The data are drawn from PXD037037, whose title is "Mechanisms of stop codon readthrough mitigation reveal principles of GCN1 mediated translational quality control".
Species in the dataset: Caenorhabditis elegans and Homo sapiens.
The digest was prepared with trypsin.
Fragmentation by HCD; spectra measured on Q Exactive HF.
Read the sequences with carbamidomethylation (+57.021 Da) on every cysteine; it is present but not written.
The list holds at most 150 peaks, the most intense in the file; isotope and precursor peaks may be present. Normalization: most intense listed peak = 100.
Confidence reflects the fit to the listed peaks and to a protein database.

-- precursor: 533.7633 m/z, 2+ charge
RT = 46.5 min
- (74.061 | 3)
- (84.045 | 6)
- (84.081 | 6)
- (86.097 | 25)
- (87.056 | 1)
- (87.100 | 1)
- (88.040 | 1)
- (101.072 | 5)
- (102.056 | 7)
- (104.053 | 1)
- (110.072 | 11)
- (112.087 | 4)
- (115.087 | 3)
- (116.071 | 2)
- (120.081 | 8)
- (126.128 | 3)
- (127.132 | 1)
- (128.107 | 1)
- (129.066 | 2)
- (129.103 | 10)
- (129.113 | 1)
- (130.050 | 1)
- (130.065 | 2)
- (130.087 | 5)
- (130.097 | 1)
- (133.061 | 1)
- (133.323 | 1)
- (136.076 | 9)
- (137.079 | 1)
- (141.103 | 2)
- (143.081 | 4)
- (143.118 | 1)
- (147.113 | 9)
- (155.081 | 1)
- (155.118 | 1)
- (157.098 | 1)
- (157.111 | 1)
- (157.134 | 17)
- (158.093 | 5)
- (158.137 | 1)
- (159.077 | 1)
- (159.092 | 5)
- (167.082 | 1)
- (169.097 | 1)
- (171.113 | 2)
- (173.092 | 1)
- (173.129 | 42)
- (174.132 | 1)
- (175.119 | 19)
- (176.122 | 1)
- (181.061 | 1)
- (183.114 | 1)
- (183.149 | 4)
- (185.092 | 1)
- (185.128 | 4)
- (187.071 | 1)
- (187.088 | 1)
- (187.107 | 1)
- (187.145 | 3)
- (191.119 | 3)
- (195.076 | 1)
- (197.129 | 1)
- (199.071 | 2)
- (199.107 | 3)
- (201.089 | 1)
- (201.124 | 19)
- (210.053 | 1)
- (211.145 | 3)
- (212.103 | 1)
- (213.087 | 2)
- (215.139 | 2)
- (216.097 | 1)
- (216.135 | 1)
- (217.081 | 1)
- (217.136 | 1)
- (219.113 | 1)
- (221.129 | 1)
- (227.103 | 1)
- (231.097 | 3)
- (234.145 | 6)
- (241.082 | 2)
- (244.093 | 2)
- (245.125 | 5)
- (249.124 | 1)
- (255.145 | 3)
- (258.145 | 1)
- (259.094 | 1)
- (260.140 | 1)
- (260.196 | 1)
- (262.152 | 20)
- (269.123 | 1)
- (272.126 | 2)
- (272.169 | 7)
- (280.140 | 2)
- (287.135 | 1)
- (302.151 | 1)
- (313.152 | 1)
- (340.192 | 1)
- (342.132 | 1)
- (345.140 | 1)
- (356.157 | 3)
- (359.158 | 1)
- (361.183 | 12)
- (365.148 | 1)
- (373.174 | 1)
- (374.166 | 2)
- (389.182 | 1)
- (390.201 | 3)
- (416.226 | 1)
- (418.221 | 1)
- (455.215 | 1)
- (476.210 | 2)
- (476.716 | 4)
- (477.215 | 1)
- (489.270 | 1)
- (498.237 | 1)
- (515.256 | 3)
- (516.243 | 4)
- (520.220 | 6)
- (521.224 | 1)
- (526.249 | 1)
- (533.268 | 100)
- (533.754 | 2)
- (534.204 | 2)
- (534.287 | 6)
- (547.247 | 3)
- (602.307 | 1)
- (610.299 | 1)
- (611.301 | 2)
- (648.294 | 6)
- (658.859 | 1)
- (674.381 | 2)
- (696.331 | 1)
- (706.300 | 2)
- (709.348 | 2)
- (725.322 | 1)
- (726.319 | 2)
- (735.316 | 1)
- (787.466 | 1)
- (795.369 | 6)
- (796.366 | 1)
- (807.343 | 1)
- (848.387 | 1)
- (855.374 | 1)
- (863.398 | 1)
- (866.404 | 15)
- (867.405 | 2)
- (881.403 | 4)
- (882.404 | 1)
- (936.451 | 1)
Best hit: TVAFTADGER - very strong, 99%
Molecular formula: C45H71N13O17; Mass error: +2.8 ppm; Bonds covered: 7 of 9; Protein: Heat shock protein hsp-6 (hsp-6, P11141); Neutral mass: 1065.512 Da
Peak identities:
a1: 74.061
E-H2O immonium: 84.045
D immonium: 88.040
E immonium: 102.056
R-NH3 immonium: 112.087
F immonium: 120.081
R immonium: 129.113
y1-NH3: 158.093
a2: 173.129
a2 M+1: 174.132
y1: 175.119
y1 M+1: 176.122
b2-H2O: 183.114
b2: 201.124
int(ADG): 244.093
y2-NH3: 287.135
int(TADG): 345.140
y3: 361.183
y7-H2O(2+): 389.182
y4: 476.210
y4 M+1: 477.215
y5: 547.247
y6: 648.294
y7: 795.369
y7 M+1: 796.366
y8-H2O: 848.387
y8: 866.404
y8 M+1: 867.405